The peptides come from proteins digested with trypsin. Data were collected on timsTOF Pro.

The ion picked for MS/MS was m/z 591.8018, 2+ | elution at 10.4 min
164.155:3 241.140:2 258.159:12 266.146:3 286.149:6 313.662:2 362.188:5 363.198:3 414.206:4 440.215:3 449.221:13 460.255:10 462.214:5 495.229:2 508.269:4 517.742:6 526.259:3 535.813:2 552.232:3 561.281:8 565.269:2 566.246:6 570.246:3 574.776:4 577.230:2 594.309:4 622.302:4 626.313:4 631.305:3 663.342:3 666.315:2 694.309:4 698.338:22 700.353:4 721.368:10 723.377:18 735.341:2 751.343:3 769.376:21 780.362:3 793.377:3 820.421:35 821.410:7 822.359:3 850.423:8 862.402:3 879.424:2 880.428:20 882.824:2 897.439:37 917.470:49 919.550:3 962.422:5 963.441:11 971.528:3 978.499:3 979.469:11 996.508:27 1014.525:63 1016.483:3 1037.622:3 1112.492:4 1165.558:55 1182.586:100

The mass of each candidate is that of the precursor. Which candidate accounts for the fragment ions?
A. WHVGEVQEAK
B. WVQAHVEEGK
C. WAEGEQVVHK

Answer: B

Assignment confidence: 0.90
Fragment assignments: 258.159 = a2, 286.149 = b2, 414.206 = b3, 440.215 = y8-H2O^2, 449.221 = y8^2, 462.214 = y4, 561.281 = y5, 594.309 = a5, 622.302 = b5, 698.338 = y6, 721.368 = b6, 769.376 = y7, 850.423 = b7, 879.424 = y8-H2O, 897.439 = y8, 962.422 = b8-NH3, 978.499 = y9-H2O, 979.469 = b8, 996.508 = y9